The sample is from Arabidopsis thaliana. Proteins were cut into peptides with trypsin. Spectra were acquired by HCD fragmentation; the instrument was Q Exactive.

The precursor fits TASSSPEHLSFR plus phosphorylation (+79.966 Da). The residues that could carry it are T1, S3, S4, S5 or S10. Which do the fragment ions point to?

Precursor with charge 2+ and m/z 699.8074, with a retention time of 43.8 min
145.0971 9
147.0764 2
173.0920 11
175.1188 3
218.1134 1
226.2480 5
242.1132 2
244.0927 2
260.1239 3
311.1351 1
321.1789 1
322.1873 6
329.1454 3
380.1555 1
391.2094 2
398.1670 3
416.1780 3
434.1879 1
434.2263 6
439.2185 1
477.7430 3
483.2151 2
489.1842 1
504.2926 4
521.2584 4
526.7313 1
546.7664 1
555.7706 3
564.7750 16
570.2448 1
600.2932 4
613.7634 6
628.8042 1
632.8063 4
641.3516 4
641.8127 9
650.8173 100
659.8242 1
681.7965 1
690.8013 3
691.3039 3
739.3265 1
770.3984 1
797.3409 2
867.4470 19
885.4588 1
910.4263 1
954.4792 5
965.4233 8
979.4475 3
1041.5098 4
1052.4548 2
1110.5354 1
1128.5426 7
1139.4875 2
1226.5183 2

It is on S10, making the peptide TASSSPEHLS[Phospho]FR. Ion evidence (y7 2+ at 483.2151, b8 at 797.3409 and y7 at 965.4233) fits S10, not S5. The modification must be on S10, not on S4, to fit y7 2+ at 483.2151, b8 at 797.3409 and y7 at 965.4233. What is seen for b3 at 260.1239, y7 2+ at 483.2151 and y7 at 965.4233 fits S10 and does not fit S3.

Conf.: confident, 99%
Peaks accounted for: a2 = 145.0971, b2 = 173.0920, y1 = 175.1188, b3-H2O = 242.1132, b3 = 260.1239, y2 = 322.1873, b4-H2O = 329.1454, y3-H3PO4 = 391.2094, b5-H2O = 416.1780, b5 = 434.1879, y7-H3PO4 2+ = 434.2263, y8-H3PO4 2+ = 477.7430, y7 2+ = 483.2151, y3 = 489.1842, y4-H3PO4 = 504.2926, y9-H3PO4 2+ = 521.2584, y8 2+ = 526.7313, y10-H3PO4 2+ = 564.7750, y9 2+ = 570.2448, y11-H3PO4 2+ = 600.2932, y10 2+ = 613.7634, y5-H3PO4 = 641.3516, p-H3PO4 2+ = 650.8173, p-H2O 2+ = 690.8013, p-H2O 2+ 13C = 691.3039, y5 = 739.3265, y6-H3PO4 = 770.3984, b8 = 797.3409, y7-H3PO4 = 867.4470, b9 = 910.4263, y8-H3PO4 = 954.4792, y7 = 965.4233, b10-H3PO4 = 979.4475, y9-H3PO4 = 1041.5098, y8 = 1052.4548, y10-H3PO4 = 1128.5426, y9 = 1139.4875, y10 = 1226.5183